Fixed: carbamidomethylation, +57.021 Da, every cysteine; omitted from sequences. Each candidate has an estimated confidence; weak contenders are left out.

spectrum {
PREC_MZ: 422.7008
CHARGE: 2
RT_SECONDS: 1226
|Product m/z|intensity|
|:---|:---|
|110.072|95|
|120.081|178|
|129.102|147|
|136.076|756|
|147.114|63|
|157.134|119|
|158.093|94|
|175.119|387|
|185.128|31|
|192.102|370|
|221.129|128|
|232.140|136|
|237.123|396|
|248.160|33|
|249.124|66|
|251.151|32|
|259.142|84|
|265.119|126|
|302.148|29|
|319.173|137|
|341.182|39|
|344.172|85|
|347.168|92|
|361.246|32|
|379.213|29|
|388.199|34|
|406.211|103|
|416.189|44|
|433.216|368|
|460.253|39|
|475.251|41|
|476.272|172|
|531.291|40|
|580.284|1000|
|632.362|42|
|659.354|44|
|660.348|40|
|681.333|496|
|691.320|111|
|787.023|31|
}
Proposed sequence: YTFNSGR
Assignment confidence: confident
Modified residues: none
Formula: C37H53N11O12
Theoretical neutral mass: 843.3875 Da
Precursor mass error: -0.6 ppm
Bond coverage: 6 of 6
From protein: Acid-sensing ion channel 1 (ASIC1, P78348)
Position in protein: 195-201
Protein's organism: Homo sapiens
Peak assignments: 580.284 [y5] | 136.076 [Y immonium] | 681.333 [y6] | 237.123 [a2] | 175.119 [y1] | 433.216 [y4] | 120.081 [F immonium] | 319.173 [y3] | 232.140 [y2] | 221.129 [int(TF-CO)] | 265.119 [b2] | 158.093 [y1-NH3] | 249.124 [int(TF)] | 416.189 [y4-NH3] | 302.148 [y3-NH3]

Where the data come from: The biological material was derived from Homo sapiens. Fragmentation was done with HCD.